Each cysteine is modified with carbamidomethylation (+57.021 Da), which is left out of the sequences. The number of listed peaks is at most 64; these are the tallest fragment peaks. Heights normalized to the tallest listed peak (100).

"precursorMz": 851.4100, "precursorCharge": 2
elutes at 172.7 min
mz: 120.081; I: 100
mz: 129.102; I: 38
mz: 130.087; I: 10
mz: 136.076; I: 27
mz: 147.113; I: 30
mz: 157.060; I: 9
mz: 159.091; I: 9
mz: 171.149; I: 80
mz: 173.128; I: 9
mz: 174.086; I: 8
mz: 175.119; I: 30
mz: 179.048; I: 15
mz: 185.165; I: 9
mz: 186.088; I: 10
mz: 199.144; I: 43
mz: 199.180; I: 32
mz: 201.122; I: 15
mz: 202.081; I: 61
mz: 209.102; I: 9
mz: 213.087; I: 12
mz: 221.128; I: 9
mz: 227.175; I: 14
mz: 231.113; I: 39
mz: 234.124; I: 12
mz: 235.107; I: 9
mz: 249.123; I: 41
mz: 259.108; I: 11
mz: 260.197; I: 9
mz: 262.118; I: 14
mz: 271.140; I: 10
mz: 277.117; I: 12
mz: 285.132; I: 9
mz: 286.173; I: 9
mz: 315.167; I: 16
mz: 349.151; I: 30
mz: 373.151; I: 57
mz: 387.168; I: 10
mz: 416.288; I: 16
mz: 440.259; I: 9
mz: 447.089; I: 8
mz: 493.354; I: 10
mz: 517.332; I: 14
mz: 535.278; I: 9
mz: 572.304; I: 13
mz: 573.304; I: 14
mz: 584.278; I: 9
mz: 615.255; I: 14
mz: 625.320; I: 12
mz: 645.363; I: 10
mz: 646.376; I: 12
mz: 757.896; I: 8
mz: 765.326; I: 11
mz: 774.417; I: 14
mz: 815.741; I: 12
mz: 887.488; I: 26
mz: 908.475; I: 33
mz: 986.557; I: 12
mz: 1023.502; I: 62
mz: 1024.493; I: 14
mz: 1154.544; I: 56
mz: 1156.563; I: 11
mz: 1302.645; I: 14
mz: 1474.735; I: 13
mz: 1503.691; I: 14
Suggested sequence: VVSN[+0.9840]FMDFDETGVLK, probability 85%; VVSNFMDFDETGVLK as its M+1 isotope, probability 15%
Either deamidation, or the instrument picked a heavier isotope.
Formula: C76H116N16O26S
Calculated monoisotopic mass: 1700.7967 Da
Share of listed intensity explained: 40%
Cleavages seen: 10 of 14
Protein: Cytosolic 5'-nucleotidase 3A (NT5C3A, Q9H0P0)
Protein positions: 226-240
Taxon: Homo sapiens
Residues whose order the peaks leave open: N4-F5, F8-D9, G12-V13
Peak annotations (best match):
mz: 120.081; I: 100; id: F immonium
mz: 129.102; I: 38; id: y_1-H2O
mz: 130.087; I: 10; id: y_1-NH3
mz: 136.076; I: 27; id: unknown
mz: 147.113; I: 30; id: y_1
mz: 157.060; I: 9; id: unknown
mz: 159.091; I: 9; id: unknown
mz: 171.149; I: 80; id: a_2
mz: 173.128; I: 9; id: unknown
mz: 174.086; I: 8; id: unknown
mz: 175.119; I: 30; id: unknown
mz: 179.048; I: 15; id: unknown
mz: 185.165; I: 9; id: unknown
mz: 186.088; I: 10; id: unknown
mz: 199.144; I: 43; id: b_2
mz: 199.180; I: 32; id: unknown
mz: 201.122; I: 15; id: unknown
mz: 202.081; I: 61; id: unknown
mz: 209.102; I: 9; id: unknown
mz: 213.087; I: 12; id: unknown
mz: 221.128; I: 9; id: unknown
mz: 227.175; I: 14; id: unknown
mz: 231.113; I: 39; id: unknown
mz: 234.124; I: 12; id: unknown
mz: 235.107; I: 9; id: unknown
mz: 249.123; I: 41; id: unknown
mz: 259.108; I: 11; id: unknown
mz: 260.197; I: 9; id: y_2
mz: 262.118; I: 14; id: unknown
mz: 271.140; I: 10; id: unknown
mz: 277.117; I: 12; id: unknown
mz: 285.132; I: 9; id: unknown
mz: 286.173; I: 9; id: b_3
mz: 315.167; I: 16; id: unknown
mz: 349.151; I: 30; id: unknown
mz: 373.151; I: 57; id: unknown
mz: 387.168; I: 10; id: unknown
mz: 416.288; I: 16; id: y_4
mz: 440.259; I: 9; id: unknown
mz: 447.089; I: 8; id: unknown
mz: 493.354; I: 10; id: unknown
mz: 517.332; I: 14; id: y_5
mz: 535.278; I: 9; id: unknown
mz: 572.304; I: 13; id: unknown
mz: 573.304; I: 14; id: unknown
mz: 584.278; I: 9; id: unknown
mz: 615.255; I: 14; id: unknown
mz: 625.320; I: 12; id: unknown
mz: 645.363; I: 10; id: unknown
mz: 646.376; I: 12; id: y_6
mz: 757.896; I: 8; id: unknown
mz: 765.326; I: 11; id: unknown
mz: 774.417; I: 14; id: unknown
mz: 815.741; I: 12; id: unknown
mz: 887.488; I: 26; id: unknown
mz: 908.475; I: 33; id: y_8
mz: 986.557; I: 12; id: unknown
mz: 1023.502; I: 62; id: y_9
mz: 1024.493; I: 14; id: unknown
mz: 1154.544; I: 56; id: y_10
mz: 1156.563; I: 11; id: unknown
mz: 1302.645; I: 14; id: unknown
mz: 1474.735; I: 13; id: unknown
mz: 1503.691; I: 14; id: y_13

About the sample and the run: Taxonomy: Homo sapiens. Conditions of this sample: material: colon mucosa biopsy (sigmoid); clinical group: ulcerative colitis (non-inflamed tissue); method: nanoLC C18, Q Exactive Plus, positive DDA, label-free. Protease for the digest: trypsin. Fragmentation technique: HCD.